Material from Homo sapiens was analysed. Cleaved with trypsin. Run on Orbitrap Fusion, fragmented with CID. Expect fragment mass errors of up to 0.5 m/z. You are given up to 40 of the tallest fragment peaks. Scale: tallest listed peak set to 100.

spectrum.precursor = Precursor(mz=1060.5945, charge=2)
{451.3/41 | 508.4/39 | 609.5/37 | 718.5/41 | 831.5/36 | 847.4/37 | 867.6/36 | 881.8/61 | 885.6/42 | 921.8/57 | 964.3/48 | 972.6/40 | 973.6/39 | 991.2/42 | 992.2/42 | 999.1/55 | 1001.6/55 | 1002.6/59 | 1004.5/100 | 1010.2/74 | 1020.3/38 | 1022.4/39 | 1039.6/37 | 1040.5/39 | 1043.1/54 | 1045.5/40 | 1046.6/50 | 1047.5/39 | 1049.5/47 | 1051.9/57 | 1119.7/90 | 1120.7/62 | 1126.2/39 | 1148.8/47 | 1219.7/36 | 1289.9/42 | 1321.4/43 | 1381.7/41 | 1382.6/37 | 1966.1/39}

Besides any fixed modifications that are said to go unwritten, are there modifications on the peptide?
Yes, the peptide bears a TMTpro tag on the N-terminus and a TMTpro tag on K14.

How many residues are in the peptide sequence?
14 amino acid residues.

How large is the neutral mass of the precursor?
First m/z − 1.00728, then × 2: 2119.174 Da.

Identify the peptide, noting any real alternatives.
(+304.21)-NSPVEAVFSYLTGK(+304.21)
Assignment confidence: confident

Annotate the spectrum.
{"y1": 451.3, "y2": 508.4, "y3": 609.5, "b5": 831.5, "y5": 885.6, "y6": 972.6, "b7": 1001.6, "p-H2O++": 1051.9, "y7": 1119.7, "y7 M+1": 1120.7, "y9": 1289.9}

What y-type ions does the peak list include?
y1, y2, y3, y5, y6, y7 and y9.

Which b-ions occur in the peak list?
b5 and b7.

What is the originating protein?
Nuclear pore complex protein Nup98-Nup96 (NUP98, P52948), residues 1328 to 1341.

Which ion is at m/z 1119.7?
Assignment for m/z 1119.7: y7, i.e. the last 7 residues (FSYLTGK), charge 1+.